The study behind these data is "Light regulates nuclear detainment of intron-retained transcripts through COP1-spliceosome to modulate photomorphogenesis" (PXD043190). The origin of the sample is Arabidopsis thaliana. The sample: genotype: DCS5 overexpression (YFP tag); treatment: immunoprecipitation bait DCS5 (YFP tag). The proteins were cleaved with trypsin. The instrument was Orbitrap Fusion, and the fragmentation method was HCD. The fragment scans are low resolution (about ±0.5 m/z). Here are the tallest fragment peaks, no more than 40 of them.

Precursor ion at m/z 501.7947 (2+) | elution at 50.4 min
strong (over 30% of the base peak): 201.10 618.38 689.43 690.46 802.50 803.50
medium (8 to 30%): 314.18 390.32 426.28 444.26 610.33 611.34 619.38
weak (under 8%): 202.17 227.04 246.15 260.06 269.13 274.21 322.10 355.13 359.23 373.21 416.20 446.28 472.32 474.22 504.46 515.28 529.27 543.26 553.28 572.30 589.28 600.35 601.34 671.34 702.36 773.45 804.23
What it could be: {"VTLASSVPTK": "secure, 99%"}
Modified residues: none; Elemental formula: C44H79N11O15; Calculated mass: 1001.5757 Da; Mass error: -0.9 ppm; Cleavages seen: 5 of 9; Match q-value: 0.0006; Observed mass: 1001.575 Da; Residues whose order the peaks leave open: V1-T2, V7-K10
Ions assigned:
* 201.10 = b2
* 314.18 = b3
* 426.28 = y4-H2O
* 444.26 = y4
* 472.32 = b5
* 600.35 = y6-H2O
* 601.34 = y6-NH3
* 618.38 = y6
* 619.38 = y6 13C
* 671.34 = y7-H2O
* 689.43 = y7
* 690.46 = y7 13C
* 802.50 = y8
* 803.50 = y8 13C